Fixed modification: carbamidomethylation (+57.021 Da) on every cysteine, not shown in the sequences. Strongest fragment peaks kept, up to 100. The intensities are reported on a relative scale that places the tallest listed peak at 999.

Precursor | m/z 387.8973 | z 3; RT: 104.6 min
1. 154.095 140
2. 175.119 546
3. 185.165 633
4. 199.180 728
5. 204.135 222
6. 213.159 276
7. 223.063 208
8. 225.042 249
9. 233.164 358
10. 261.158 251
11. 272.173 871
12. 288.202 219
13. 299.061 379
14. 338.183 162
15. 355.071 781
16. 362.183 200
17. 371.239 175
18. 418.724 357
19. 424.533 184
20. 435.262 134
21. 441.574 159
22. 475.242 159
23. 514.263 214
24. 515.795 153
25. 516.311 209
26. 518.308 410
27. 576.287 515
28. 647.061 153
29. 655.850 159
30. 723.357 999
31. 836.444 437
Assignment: LLVLFTHYR - near certain
Chemical formula: C57H88N14O12; Calculated monoisotopic mass: 1160.6706 Da; Precursor mass error: -0.5 ppm; Cleavages seen: 6 of 8; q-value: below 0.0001; Organism: Aquifex aeolicus; Neutral mass: 1160.670 Da
Fragment ions: 175.119 is y1; 338.183 is y2; 475.242 is y3; 576.287 is y4; 723.357 is y5; 362.183 is y5^2; 836.444 is y6; 418.724 is y6^2; 515.795 is y8-H2O^2; 199.180 is a2; 185.165 is int. LV-CO; 213.159 is int. LV; 233.164 is int. LF-CO; 261.158 is int. LF

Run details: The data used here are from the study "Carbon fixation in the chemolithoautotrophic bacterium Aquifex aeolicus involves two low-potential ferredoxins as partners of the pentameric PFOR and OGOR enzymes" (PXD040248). The sample comes from Aquifex aeolicus. Sample conditions: strain: VF5; material: cells; medium: SME mineral medium with thiosulfate under H2/CO2; time: late exponential phase; extract: total protein extract (5% SDS), S-Trap digestion. Digestion enzyme: trypsin. Fragment spectra were generated by HCD and measured on Q Exactive.